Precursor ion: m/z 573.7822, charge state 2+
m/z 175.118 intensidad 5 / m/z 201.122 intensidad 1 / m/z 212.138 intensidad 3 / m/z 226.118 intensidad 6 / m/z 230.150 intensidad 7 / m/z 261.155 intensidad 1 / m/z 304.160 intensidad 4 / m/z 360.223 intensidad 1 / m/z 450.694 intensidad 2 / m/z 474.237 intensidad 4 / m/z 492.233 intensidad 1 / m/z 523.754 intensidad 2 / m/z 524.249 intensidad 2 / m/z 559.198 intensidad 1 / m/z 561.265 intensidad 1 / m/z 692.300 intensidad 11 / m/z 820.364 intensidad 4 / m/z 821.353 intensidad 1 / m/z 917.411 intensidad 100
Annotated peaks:
175.118: y1
212.138: b2-H2O
226.118: PQ internal
230.150: b2
304.160: y2
450.694: y7-NH3++
561.265: y4
692.300: y5
820.364: y6
917.411: y7
Proposed peptide: TKPQMQEER
Confidence: 0.99
Calculated monoisotopic mass: 1145.5499 Da
Error: -0.1 ppm
Share of listed intensity explained: 91%
Bond coverage: 6 of 8
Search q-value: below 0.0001
Species: Homo sapiens
Order not shown by the fragments: T1-K2, Q6-E7

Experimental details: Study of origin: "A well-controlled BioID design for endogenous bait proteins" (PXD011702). This one is from Homo sapiens. HCT116 cells, doxorubicin 1 µM and biotin 50 µM for 24 h, RIPA lysis, streptavidin bead enrichment of biotinylated proteins, on-bead trypsin digestion, label-free LC-MS/MS on Q Exactive (HCD). Sample conditions: strain: HCT116; material: cells; treatment: doxorubicin and biotin; dose: doxorubicin 1 µM; biotin 50 µM; time: 24 h; medium: McCoy's 5A with dialyzed FBS; extract: streptavidin enrichment of biotinylated proteins. Digestion of the proteins employed trypsin. MS/MS acquired on Q Exactive. Charge deconvolution was applied to those fragments whose charge was readable.